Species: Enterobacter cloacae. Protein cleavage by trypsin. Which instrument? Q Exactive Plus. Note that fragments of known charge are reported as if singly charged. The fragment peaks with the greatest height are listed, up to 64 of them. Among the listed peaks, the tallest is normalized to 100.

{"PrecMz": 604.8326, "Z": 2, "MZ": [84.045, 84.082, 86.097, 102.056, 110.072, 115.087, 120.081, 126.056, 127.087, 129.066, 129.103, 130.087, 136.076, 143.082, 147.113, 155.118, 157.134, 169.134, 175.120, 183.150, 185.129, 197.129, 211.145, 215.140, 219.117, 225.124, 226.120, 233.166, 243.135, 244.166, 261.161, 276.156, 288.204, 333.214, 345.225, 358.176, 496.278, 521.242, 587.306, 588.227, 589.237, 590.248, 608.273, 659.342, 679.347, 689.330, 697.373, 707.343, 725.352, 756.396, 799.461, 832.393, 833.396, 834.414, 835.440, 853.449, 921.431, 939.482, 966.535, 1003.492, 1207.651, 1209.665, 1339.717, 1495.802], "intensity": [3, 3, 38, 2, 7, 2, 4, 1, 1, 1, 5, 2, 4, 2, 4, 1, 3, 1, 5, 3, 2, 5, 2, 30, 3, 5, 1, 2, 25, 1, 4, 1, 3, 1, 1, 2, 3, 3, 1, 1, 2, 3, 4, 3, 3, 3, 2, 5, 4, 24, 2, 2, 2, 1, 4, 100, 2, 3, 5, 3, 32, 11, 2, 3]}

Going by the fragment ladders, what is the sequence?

The precursor sits at m/z 604.8326 with charge 2+, so the neutral mass is 1207.651 Da.

y ions, from the C-terminus, starting at water plus a proton (19.018):
y1 147.113: +128.095 = K
y3 333.214: +186.101 = a gap that could be S + V
y4 496.278: +163.064 = Y
y5 659.342: +163.064 = Y
y6 756.396: +97.054 = P
y7 853.449: +97.053 = P
y8 966.535: +113.086 = L/I
Subtracting the last y ion from MH+: 242.12 = a gap that could be E + L/I, or K + N

That gives [242.12 Da]LPPYY[186.101 Da]K; these steps do not settle the rest. Read L as L or I.

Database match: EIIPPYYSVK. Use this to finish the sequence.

Gap 242.12 -> EI (242.127)
Gap 186.101 -> SV (186.100)
Total: 1207.649 Da calculated, 1207.651 Da from the precursor.

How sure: secure
Peak assignments: 84.045 = immonium E-H2O, 84.082 = immonium K-NH3, 86.097 = immonium L/I, 102.056 = a1, 129.103 = y1-H2O, 130.087 = y1-NH3, 136.076 = immonium Y, 147.113 = y1, 183.150 = int(IP-CO), 211.145 = int(IP), 215.140 = a2, 225.124 = b2-H2O, 243.135 = b2, 333.214 = y3, 358.176 = int(PPY), 496.278 = y4, 521.242 = int(PPYY), 608.273 = int(PPYYS), 659.342 = y5, 707.343 = int(PPYYSV), 756.396 = y6, 835.440 = y7-H2O, 853.449 = y7, 966.535 = y8